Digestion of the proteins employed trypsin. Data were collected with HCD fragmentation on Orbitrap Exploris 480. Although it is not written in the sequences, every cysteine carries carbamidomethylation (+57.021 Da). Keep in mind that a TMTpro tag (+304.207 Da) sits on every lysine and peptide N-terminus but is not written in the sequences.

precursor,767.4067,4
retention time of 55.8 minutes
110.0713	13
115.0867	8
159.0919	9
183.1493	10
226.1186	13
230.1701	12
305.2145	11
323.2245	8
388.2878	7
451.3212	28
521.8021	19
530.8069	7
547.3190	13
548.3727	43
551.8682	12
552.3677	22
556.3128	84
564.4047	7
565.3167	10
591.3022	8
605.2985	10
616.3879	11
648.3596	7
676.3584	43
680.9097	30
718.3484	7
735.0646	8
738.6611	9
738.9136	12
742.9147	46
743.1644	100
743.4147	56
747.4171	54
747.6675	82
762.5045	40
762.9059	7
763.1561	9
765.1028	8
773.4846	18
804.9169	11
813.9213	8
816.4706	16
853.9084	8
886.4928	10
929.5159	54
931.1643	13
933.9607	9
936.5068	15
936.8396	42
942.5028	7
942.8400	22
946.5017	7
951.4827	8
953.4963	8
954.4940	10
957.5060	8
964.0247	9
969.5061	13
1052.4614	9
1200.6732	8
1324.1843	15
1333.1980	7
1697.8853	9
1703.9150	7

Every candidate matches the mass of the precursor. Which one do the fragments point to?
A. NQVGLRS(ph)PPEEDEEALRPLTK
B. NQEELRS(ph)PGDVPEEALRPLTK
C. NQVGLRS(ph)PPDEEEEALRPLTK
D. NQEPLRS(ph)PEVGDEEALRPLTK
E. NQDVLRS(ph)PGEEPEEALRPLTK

D: NQEPLRS(ph)PEVGDEEALRPLTK. Tally of matched b and y ions: 8 for A, 9 for B, 8 for C, 15 for D and 8 for E.

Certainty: 0.99
Matched peaks: 743.1644: precursor-H3PO4++++ 13C | 556.3128: b7-H3PO4++ | 743.4147: precursor-H3PO4++++ 13C2 | 929.5159: y14++ | 742.9147: precursor-H3PO4++++ | 676.3584: b3 | 762.5045: y4 | 680.9097: y9++ | 451.3212: y1 | 552.3677: y2 | 521.8021: b6++ | 816.4706: y12++ | 547.3190: b2 | 551.8682: y7++ | 305.2145: intact tag | 804.9169: b12-H3PO4++ | 616.3879: y8++ | 605.2985: b7++ | 886.4928: b5 | 763.1561: precursor-NH3++++ | 964.0247: y15-H3PO4++ | 933.9607: b14-H3PO4++ | 853.9084: b12++ | 718.3484: b9++ | 648.3596: a3 | 762.9059: precursor-H2O++++